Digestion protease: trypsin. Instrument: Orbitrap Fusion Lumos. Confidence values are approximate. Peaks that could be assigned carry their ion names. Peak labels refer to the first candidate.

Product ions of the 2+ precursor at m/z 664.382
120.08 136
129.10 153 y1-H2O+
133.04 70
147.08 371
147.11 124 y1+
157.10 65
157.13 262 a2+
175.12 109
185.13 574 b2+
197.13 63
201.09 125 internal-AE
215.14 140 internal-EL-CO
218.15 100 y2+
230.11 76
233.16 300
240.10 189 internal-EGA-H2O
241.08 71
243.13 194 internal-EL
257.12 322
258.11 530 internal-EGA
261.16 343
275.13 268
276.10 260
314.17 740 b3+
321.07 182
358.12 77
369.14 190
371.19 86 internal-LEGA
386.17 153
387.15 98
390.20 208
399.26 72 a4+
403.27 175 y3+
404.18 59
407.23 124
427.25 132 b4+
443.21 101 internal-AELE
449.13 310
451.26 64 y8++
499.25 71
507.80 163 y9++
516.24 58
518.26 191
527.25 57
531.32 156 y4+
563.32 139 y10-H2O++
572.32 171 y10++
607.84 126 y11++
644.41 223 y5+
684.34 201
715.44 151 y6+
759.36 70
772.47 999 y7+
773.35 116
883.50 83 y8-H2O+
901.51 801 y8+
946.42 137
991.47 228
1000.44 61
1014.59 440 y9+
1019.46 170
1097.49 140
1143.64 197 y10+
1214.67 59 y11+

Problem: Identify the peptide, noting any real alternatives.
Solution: LAELEGALQK(+57.02)AK, 0.90

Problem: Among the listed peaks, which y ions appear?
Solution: y1, y2, y3, y4, y5, y6, y7, y8, y9, y10 and y11.